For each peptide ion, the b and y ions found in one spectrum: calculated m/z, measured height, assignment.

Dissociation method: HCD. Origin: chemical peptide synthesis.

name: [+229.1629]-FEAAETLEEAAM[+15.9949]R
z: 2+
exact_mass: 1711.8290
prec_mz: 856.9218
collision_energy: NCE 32
  pic 175.12 / 50.0 y1
  pic 322.15 / 2.0 y2
  pic 377.24 / 62.0 b1
  pic 393.19 / 2.0 y3
  pic 464.23 / 29.0 y4
  pic 506.28 / 100.0 b2
  pic 577.32 / 53.0 b3
  pic 593.27 / 17.0 y5
  pic 648.36 / 42.0 b4
  pic 722.31 / 5.0 y6
  pic 777.40 / 66.0 b5
  pic 835.40 / 11.0 y7
  pic 878.45 / 47.0 b6
  pic 936.45 / 13.0 y8
  pic 991.53 / 35.0 b7
  pic 1065.49 / 10.0 y9
  pic 1120.57 / 57.0 b8
  pic 1136.53 / 13.0 y10
  pic 1207.56 / 19.0 y11
  pic 1249.61 / 59.0 b9
  pic 1320.65 / 29.0 b10
  pic 1336.60 / 18.0 y12
  pic 1391.69 / 28.0 b11
  pic 1538.72 / 7.0 b12
END

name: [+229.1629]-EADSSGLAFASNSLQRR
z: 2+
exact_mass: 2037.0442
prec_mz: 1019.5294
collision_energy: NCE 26
  pic 175.12 / 48.0 y1
  pic 331.22 / 7.0 y2
  pic 359.21 / 13.0 b1
  pic 430.25 / 4.0 b2
  pic 459.28 / 1.0 y3
  pic 545.28 / 53.0 b3
  pic 632.31 / 5.0 b4
  pic 659.39 / 4.0 y5
  pic 660.36 / 2.0 y12++
  pic 703.88 / 3.0 y13++
  pic 719.34 / 6.0 b5
  pic 747.39 / 100.0 y14++
  pic 776.36 / 7.0 b6
  pic 804.91 / 4.0 y15++
  pic 840.43 / 28.0 y16++
  pic 860.47 / 2.0 y7
  pic 889.45 / 10.0 b7
  pic 931.51 / 3.0 y8
  pic 932.47 / 23.0 b16++
  pic 960.48 / 12.0 b8
  pic 1078.58 / 3.0 y9
  pic 1107.55 / 9.0 b9
  pic 1149.61 / 3.0 y10
  pic 1178.59 / 5.0 b10
  pic 1262.70 / 1.0 y11
  pic 1265.62 / 2.0 b11
  pic 1379.66 / 3.0 b12
  pic 1406.75 / 2.0 y13
  pic 1466.70 / 2.0 b13
  pic 1493.78 / 17.0 y14
  pic 1579.78 / 2.0 b14
  pic 1679.85 / 2.0 y16
  pic 1707.84 / 3.0 b15
  pic 1863.94 / 15.0 b16
END

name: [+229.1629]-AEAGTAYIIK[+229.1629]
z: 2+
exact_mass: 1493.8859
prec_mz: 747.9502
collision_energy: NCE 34
  pic 301.21 / 40.0 b1
  pic 376.28 / 100.0 y1
  pic 430.25 / 61.0 b2
  pic 489.36 / 59.0 y2
  pic 501.29 / 34.0 b3
  pic 558.31 / 19.0 b4
  pic 602.44 / 31.0 y3
  pic 659.36 / 29.0 b5
  pic 730.39 / 50.0 b6
  pic 765.51 / 34.0 y4
  pic 836.54 / 20.0 y5
  pic 893.46 / 50.0 b7
  pic 937.59 / 10.0 y6
  pic 994.61 / 24.0 y7
  pic 1006.54 / 46.0 b8
  pic 1065.65 / 24.0 y8
  pic 1119.62 / 27.0 b9
  pic 1194.69 / 16.0 y9
END

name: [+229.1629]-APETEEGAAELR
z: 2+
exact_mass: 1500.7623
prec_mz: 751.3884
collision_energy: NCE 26
  pic 175.12 / 17.0 y1
  pic 288.20 / 54.0 y2
  pic 301.21 / 92.0 b1
  pic 488.28 / 3.0 y4
  pic 527.30 / 12.0 b3
  pic 601.29 / 15.0 y11++
  pic 616.34 / 21.0 y6
  pic 628.35 / 2.0 b4
  pic 745.38 / 12.0 y7
  pic 757.39 / 10.0 b5
  pic 874.43 / 3.0 y8
  pic 886.44 / 15.0 b6
  pic 943.46 / 3.0 b7
  pic 975.47 / 14.0 y9
  pic 1014.49 / 7.0 b8
  pic 1085.53 / 7.0 b9
  pic 1104.52 / 2.0 y10
  pic 1201.57 / 100.0 y11
  pic 1214.57 / 45.0 b10
  pic 1327.66 / 9.0 b11
END

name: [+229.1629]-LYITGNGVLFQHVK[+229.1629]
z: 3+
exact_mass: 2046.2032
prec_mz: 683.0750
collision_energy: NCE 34
  pic 306.71 / 66.0 y3++
  pic 343.25 / 15.0 b1
  pic 370.73 / 9.0 y4++
  pic 376.28 / 99.0 y1
  pic 444.27 / 29.0 y5++
  pic 475.34 / 97.0 y2
  pic 500.81 / 26.0 y6++
  pic 506.32 / 15.0 b2
  pic 550.34 / 2.0 y7++
  pic 578.86 / 6.0 y8++
  pic 612.40 / 100.0 y3
  pic 619.40 / 25.0 b3
  pic 635.88 / 1.0 y9++
  pic 664.39 / 4.0 y10++
  pic 714.91 / 6.0 y11++
  pic 720.45 / 17.0 b4
  pic 740.46 / 30.0 y4
  pic 771.45 / 3.0 y12++
  pic 777.47 / 9.0 b5
  pic 786.94 / 12.0 b12++
  pic 836.47 / 8.0 b13++
  pic 852.99 / 7.0 y13++
  pic 887.53 / 37.0 y5
  pic 891.51 / 9.0 b6
  pic 948.54 / 57.0 b7
  pic 1000.61 / 16.0 y6
  pic 1047.60 / 51.0 b8
  pic 1160.69 / 29.0 b9
  pic 1307.76 / 10.0 b10
  pic 1435.81 / 9.0 b11
END

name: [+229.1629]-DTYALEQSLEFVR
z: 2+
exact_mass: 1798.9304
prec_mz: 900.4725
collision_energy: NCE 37
  pic 175.12 / 90.0 y1
  pic 274.19 / 11.0 y2
  pic 345.20 / 100.0 b1
  pic 421.26 / 55.0 y3
  pic 446.24 / 53.0 b2
  pic 550.30 / 11.0 y4
  pic 609.31 / 61.0 b3
  pic 663.38 / 10.0 y5
  pic 680.35 / 99.0 b4
  pic 750.41 / 18.0 y6
  pic 793.43 / 74.0 b5
  pic 878.47 / 56.0 y7
  pic 922.47 / 65.0 b6
  pic 1007.52 / 28.0 y8
  pic 1050.53 / 24.0 b7
  pic 1120.60 / 38.0 y9
  pic 1137.56 / 21.0 b8
  pic 1191.64 / 34.0 y10
  pic 1250.65 / 6.0 b9
  pic 1354.70 / 25.0 y11
  pic 1379.69 / 17.0 b10
  pic 1455.75 / 40.0 y12
  pic 1526.76 / 4.0 b11
  pic 1625.83 / 8.0 b12
END

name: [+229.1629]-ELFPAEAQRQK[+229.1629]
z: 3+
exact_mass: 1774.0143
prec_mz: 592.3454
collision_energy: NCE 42
  pic 330.72 / 4.0 y3++
  pic 359.21 / 100.0 b1
  pic 376.28 / 42.0 y1
  pic 394.75 / 3.0 y4++
  pic 430.27 / 37.0 y5++
  pic 472.30 / 83.0 b2
  pic 494.79 / 1.0 y6++
  pic 504.33 / 32.0 y2
  pic 530.31 / 2.0 y7++
  pic 578.84 / 29.0 y8++
  pic 619.37 / 82.0 b3
  pic 652.37 / 10.0 y9++
  pic 660.44 / 2.0 y3
  pic 708.91 / 6.0 y10++
  pic 716.42 / 4.0 b4
  pic 787.46 / 16.0 b5
  pic 859.53 / 4.0 y5
  pic 916.50 / 9.0 b6
  pic 987.53 / 2.0 b7
  pic 1059.61 / 4.0 y7
  pic 1115.59 / 2.0 b8
  pic 1156.66 / 20.0 y8
  pic 1303.73 / 2.0 y9
END

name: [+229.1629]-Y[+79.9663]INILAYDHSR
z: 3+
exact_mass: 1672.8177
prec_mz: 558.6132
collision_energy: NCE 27
  pic 200.11 / 4.0 y3++
  pic 257.62 / 2.0 y4++
  pic 262.15 / 4.0 y2
  pic 339.15 / 17.0 y5++
  pic 374.67 / 25.0 y6++
  pic 399.21 / 17.0 y3
  pic 431.21 / 24.0 y7++
  pic 473.20 / 8.0 b1
  pic 487.76 / 3.0 y8++
  pic 514.24 / 19.0 y4
  pic 586.28 / 4.0 b2
  pic 677.30 / 51.0 y5
  pic 700.33 / 58.0 b3
  pic 706.84 / 2.0 b9++
  pic 748.34 / 100.0 y6
  pic 750.36 / 5.0 b10++
  pic 813.41 / 87.0 b4
  pic 861.42 / 26.0 y7
  pic 926.49 / 8.0 b5
  pic 997.53 / 7.0 b6
  pic 1275.62 / 1.0 b8
END

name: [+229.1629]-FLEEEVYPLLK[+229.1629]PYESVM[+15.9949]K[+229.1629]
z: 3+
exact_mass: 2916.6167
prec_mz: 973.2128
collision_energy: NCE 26
  pic 376.28 / 6.0 y1
  pic 377.24 / 10.0 b1
  pic 490.32 / 7.0 b2
  pic 523.31 / 4.0 y2
  pic 549.79 / 3.0 y7++
  pic 619.37 / 9.0 b3
  pic 622.38 / 2.0 y3
  pic 709.41 / 6.0 y4
  pic 728.42 / 12.0 y8++
  pic 748.41 / 7.0 b4
  pic 784.96 / 7.0 y9++
  pic 838.45 / 3.0 y5
  pic 877.45 / 9.0 b5
  pic 890.03 / 28.0 y11++
  pic 910.53 / 100.0 b11++
  pic 971.56 / 16.0 y12++
  pic 976.52 / 13.0 b6
  pic 1001.52 / 2.0 y6
  pic 1021.09 / 6.0 y13++
  pic 1040.59 / 4.0 b13++
  pic 1085.62 / 7.0 y14++
  pic 1098.57 / 37.0 y7
  pic 1105.11 / 10.0 b14++
  pic 1139.58 / 18.0 b7
  pic 1148.63 / 1.0 b15++
  pic 1150.14 / 6.0 y15++
  pic 1198.16 / 4.0 b16++
  pic 1214.66 / 6.0 y16++
  pic 1271.20 / 7.0 y17++
  pic 1271.68 / 10.0 b17++
  pic 1455.83 / 3.0 y8
  pic 1462.80 / 3.0 b10
  pic 1568.91 / 1.0 y9
END